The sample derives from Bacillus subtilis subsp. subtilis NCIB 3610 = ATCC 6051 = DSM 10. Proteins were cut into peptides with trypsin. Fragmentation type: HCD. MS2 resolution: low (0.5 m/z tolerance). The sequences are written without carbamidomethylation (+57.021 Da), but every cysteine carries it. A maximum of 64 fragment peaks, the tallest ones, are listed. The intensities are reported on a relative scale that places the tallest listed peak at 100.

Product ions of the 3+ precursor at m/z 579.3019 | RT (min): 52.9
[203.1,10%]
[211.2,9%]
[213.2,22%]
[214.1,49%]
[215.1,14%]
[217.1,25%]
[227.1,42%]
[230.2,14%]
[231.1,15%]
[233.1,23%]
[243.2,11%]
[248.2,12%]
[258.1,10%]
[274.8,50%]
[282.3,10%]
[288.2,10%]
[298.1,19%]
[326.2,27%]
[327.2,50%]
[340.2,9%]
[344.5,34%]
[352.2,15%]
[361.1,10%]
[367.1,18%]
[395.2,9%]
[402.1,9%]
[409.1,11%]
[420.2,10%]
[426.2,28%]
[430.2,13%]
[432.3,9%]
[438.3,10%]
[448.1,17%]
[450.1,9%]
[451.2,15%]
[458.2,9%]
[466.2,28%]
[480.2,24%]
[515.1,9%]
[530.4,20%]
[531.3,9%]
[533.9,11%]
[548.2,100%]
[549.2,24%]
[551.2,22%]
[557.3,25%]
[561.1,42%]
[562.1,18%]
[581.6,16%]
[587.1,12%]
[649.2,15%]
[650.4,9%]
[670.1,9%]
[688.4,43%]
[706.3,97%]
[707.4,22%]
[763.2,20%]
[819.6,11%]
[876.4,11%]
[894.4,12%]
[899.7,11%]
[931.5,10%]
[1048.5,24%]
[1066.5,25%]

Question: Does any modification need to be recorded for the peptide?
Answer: No modifications to list.

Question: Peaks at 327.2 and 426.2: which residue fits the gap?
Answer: The gap is 99.0, which matches valine (V), residue mass 99.1.

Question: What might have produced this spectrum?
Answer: NVIVMIGDGMGTPYIR - 99%

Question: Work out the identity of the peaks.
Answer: {"214.1": "b2", "274.8": "y4++", "288.2": "y2", "327.2": "b3", "426.2": "b4", "451.2": "y3", "533.9": "y10++", "548.2": "y4", "549.2": "y4 iso1", "557.3": "b5", "649.2": "y5", "706.3": "y6", "707.4": "y6 iso1", "894.4": "y8", "1066.5": "y10"}

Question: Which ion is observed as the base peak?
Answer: The peak at m/z 548.2 is y4: the last 4 residues (PYIR), charge 1+.

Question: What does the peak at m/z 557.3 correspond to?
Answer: The ion b5 accounts for m/z 557.3: the first 5 residues (NVIVM), charge 1+.

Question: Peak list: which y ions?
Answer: y2, y3, y4, y5, y6, y8 and y10.